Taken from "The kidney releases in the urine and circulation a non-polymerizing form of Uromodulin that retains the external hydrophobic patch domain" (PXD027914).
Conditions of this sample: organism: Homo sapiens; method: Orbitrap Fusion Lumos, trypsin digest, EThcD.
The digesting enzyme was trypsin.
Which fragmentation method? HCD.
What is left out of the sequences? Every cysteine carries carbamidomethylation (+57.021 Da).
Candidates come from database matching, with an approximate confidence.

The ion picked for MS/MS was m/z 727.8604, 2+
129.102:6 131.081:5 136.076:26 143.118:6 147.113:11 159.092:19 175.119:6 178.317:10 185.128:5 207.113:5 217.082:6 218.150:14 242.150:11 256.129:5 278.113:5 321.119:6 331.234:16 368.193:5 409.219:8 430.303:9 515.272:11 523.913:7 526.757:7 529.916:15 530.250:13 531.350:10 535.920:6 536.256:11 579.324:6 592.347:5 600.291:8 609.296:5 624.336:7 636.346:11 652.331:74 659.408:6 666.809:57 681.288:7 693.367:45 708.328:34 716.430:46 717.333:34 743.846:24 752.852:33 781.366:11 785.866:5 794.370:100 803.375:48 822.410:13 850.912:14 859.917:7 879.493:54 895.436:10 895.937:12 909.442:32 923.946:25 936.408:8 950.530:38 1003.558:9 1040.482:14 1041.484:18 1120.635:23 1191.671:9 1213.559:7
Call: [+43.0058]-YNMGNSLLMIGAK 0.40
Precursor neutral mass: 1453.706 Da
Peak identities: Y immonium 136.076, y2+ 218.150, y1+ 147.113, y10+ 1003.558, b2+ 321.119, y1-H2O+ 129.102